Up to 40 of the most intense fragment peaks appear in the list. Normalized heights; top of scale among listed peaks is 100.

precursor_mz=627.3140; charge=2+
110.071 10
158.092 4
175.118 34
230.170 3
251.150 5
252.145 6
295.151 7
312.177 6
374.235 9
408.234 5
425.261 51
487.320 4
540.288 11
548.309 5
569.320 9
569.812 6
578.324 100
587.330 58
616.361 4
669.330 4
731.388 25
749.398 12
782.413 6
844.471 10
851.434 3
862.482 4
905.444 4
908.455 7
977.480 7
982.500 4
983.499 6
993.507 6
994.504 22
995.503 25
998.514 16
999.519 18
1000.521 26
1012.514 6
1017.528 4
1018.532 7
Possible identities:
#1 (+304.21)-S(+79.97)IEDLHR, probability 50%
#2 (+304.21)-S(+79.97)LEDIHR, probability 50%
Observed mass: 1252.613 Da
Identified fragments (first sequence):
ion	m/z
imm(H)	110.071
y1-NH3+	158.092
y1+	175.118
int LH	251.150
y2-NH3+	295.151
y2+	312.177
y3-NH3+	408.234
y3+	425.261
b2-H3PO4+	487.320
y4+	540.288
prec-H3PO4++	578.324
b3-H3PO4+	616.361
y5+	669.330
b4-H3PO4+	731.388
y6+	782.413
b5-H3PO4+	844.471

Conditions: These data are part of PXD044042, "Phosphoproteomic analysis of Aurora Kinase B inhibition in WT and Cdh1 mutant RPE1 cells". The sample originates from Homo sapiens. Experimental condition: strain: RPE1; material: cells; tmt mix: wild type and Cdh1 mutant, barasertib and untreated. The proteins underwent trypsin digestion. The mass spectrometer used was Orbitrap Eclipse, with HCD as the fragmentation method.